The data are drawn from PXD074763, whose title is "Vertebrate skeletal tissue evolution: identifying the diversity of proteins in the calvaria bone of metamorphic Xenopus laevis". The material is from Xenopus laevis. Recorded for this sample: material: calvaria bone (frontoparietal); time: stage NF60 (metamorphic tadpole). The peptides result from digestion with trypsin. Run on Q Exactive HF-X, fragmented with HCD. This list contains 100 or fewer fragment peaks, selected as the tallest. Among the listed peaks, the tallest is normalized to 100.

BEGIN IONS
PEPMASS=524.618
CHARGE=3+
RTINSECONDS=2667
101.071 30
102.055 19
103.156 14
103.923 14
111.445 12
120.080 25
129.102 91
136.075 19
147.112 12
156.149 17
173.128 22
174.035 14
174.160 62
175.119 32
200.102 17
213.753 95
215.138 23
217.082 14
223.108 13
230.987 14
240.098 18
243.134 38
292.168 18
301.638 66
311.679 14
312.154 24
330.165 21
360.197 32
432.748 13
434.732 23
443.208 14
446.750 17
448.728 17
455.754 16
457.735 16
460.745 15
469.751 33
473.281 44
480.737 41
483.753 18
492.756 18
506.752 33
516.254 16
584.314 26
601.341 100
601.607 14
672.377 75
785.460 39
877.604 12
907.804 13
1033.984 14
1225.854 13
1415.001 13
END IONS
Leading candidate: LESLSEQLAQLNAR (99%)
Elemental formula: C66H114N20O24
Monoisotopic mass: 1570.8315 Da
Share of listed intensity explained: 35%
Bonds covered: 8 of 13
Measured neutral mass: 1570.832 Da
What each peak is:
mz,ion
101.071,Q immonium
102.055,E immonium
175.119,y1
215.138,a2
243.134,b2
312.154,b3-H2O
330.165,b3
360.197,y3
473.281,y4
584.314,y5-NH3
601.341,y5
672.377,y6
785.460,y7